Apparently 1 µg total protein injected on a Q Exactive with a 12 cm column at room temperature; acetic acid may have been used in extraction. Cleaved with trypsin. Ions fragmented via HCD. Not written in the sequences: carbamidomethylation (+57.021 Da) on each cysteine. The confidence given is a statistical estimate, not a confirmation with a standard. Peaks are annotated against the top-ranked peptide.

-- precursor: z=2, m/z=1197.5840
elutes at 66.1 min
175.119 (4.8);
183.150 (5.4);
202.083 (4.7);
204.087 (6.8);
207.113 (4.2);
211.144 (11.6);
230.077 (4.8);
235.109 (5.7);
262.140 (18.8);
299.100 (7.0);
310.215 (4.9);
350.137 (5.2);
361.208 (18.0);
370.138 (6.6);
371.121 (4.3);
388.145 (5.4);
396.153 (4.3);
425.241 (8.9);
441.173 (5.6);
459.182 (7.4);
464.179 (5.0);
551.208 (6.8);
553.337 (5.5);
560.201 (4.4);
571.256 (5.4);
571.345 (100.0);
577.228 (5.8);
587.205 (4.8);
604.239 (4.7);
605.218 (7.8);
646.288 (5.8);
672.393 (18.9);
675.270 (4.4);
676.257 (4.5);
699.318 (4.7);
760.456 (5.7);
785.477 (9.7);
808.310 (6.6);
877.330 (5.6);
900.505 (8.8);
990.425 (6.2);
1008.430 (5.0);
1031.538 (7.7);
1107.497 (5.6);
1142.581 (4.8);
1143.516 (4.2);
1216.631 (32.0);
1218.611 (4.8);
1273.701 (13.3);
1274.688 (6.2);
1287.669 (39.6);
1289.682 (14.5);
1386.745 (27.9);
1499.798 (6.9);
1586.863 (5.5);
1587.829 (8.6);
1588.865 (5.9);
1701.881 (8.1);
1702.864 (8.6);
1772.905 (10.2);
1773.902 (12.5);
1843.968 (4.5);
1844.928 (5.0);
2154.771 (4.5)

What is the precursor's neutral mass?
Multiplying (m/z − 1.00728) by 2 gives a neutral mass of 2393.153 Da.

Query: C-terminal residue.
Residue: lysine (K).

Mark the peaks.
* 183.150 = PL-CO internal
* 202.083 = NS internal
* 207.113 = a2
* 211.144 = PL internal
* 230.077 = DN internal
* 235.109 = b2
* 262.140 = y2
* 310.215 = PLV internal
* 350.137 = b3
* 361.208 = y3
* 388.145 = ADNS internal
* 425.241 = PLVD internal
* 464.179 = b4
* 551.208 = b5
* 553.337 = y5-H2O
* 571.345 = y5
* 604.239 = b6-H2O
* 605.218 = b6-NH3
* 672.393 = y6
* 675.270 = b7-H2O
* 676.257 = b7-NH3
* 785.477 = y7
* 808.310 = b8
* 877.330 = b9-H2O
* 900.505 = y8
* 990.425 = b10-H2O
* 1008.430 = b10
* 1031.538 = y9
* 1107.497 = b11
* 1142.581 = y10-NH3
* 1216.631 = y11
* 1287.669 = y12
* 1386.745 = y13
* 1499.798 = y14
* 1586.863 = y15
* 1701.881 = y16
* 1772.905 = y17
* 1773.902 = y17 isotope
* 1843.968 = y18

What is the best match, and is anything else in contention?
YADNSAADSLVAGQMDLTPLVDK
ID confidence: 99%

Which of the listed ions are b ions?
b2, b3, b4, b5, b8, b10 and b11.

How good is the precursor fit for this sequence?
We calculate m/z 1197.5783, so the error is +4.8 ppm.

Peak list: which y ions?
y2, y3, y5, y6, y7, y8, y9, y11, y12, y13, y14, y15, y16, y17 and y18.

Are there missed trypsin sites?
None present.